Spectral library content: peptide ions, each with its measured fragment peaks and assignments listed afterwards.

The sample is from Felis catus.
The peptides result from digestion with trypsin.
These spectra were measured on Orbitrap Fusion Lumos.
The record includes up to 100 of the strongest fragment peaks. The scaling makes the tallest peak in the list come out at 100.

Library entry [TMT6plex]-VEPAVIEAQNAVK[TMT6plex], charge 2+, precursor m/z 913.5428
230.169 / 100% = intact tag
376.275 / 81% = y1
458.280 / 68% = b2
1369.806 / 60%
329.238 / 41% = b1
725.435 / 31% = b5
892.451 / 30%
301.242 / 30% = a1
1669.940 / 29%
626.370 / 25% = b4
909.487 / 22%
892.779 / 20%
905.037 / 20%
838.519 / 20% = b6
989.559 / 19%
968.560 / 19%
475.342 / 18% = y2
430.286 / 18% = a2
1368.802 / 17% = y11
1352.750 / 16%
545.275 / 16%
1102.639 / 16%
683.360 / 15%
967.561 / 15% = b7
1451.821 / 15%
660.423 / 15% = y4
886.788 / 14%
582.374 / 14%
1167.655 / 14%
1281.701 / 14%
736.374 / 13%
860.521 / 13%
970.138 / 11%
998.013 / 11%
204.086 / 10%
240.234 / 10%
115.984 / 8%
111.268 / 7%
122.545 / 7%
102.402 / 6%
110.209 / 6%
101.904 / 6%
Match confidence: 99%